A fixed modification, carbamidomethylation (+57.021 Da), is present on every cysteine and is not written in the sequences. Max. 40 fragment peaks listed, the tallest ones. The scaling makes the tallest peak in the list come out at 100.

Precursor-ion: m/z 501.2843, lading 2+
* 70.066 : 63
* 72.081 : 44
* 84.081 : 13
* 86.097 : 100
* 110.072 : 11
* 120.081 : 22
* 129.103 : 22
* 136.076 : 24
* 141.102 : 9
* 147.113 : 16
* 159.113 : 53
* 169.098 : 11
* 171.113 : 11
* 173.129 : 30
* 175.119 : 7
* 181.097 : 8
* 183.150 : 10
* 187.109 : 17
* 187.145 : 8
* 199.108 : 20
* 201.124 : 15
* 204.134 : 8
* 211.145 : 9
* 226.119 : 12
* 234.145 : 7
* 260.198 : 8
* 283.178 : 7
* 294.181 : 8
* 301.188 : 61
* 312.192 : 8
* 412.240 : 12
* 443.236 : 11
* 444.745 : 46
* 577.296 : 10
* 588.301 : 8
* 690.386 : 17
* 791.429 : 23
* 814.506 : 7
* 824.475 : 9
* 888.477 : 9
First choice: IPTLFEPGK
Confidence: firm, 99%
Mods: none
Molecular formula: C48H76N10O13
Error: -5.3 ppm
Matched intensity: 65%
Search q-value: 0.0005
Residues the ladder does not order: F5-E6
Identified fragments: 70.066 immonium P, 84.081 immonium K-NH3, 86.097 immonium L/I, 120.081 immonium F, 129.103 y1-H2O, 147.113 y1, 171.113 internal PT-CO, 181.097 internal PT-H2O, 183.150 a2, 187.109 y2-NH3, 199.108 internal PT, 204.134 y2, 211.145 b2, 283.178 y3-H2O, 294.181 b3-H2O, 301.188 y3, 312.192 b3, 444.745 y8 2+, 577.296 y5, 588.301 internal PTLFE, 690.386 y6, 791.429 y7, 888.477 y8

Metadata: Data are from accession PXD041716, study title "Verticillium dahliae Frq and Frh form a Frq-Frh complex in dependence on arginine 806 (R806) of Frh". Organism of origin: Verticillium dahliae JR2. Experimental condition: strain: JR2; material: mycelium; medium: simulated xylem medium (liquid); time: 2 days. Peptides were produced with trypsin as the protease. Mass spectrometer: Q Exactive HF. Fragmentation method: HCD.